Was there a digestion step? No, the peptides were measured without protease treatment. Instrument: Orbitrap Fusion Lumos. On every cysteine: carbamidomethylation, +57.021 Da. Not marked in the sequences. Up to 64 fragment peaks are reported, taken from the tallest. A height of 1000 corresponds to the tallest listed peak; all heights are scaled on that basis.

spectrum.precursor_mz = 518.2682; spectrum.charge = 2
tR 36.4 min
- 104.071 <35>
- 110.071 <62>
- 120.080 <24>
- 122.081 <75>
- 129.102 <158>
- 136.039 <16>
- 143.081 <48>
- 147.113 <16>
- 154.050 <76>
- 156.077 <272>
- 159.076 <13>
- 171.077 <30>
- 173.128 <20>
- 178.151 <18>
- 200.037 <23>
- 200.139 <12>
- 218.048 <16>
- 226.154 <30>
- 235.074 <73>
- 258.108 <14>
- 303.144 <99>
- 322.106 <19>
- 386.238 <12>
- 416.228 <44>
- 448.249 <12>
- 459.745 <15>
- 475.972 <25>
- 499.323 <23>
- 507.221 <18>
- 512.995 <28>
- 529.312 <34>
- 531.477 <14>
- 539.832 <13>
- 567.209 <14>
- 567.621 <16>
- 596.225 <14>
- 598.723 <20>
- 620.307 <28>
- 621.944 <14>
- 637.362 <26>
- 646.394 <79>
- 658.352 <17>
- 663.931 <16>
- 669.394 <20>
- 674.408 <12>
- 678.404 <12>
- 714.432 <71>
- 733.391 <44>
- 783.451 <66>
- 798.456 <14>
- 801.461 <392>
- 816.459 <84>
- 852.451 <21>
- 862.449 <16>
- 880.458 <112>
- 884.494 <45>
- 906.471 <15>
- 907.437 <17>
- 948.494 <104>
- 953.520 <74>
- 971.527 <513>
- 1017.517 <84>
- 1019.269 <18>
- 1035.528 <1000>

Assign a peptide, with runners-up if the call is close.
- SM(+15.99)SGKILFH 99%

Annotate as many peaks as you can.
110.07 [imm H], 120.08 [imm F], 156.08 [y1], 171.08 [b2-CH4SO], 235.07 [b2], 258.11 [b3-CH4SO], 303.14 [y2], 322.11 [b3], 386.24 [int SGKI], 416.23 [y3], 507.22 [b5], 529.31 [y4], 620.31 [b6], 669.39 [b7-CH4SO], 714.43 [y6], 733.39 [b7], 783.45 [y7-H2O], 801.46 [y7], 816.46 [b8-CH4SO], 862.45 [b8-H2O], 880.46 [b8], 884.49 [y8-CH4SO], 948.49 [y8], 1035.53 [precursor]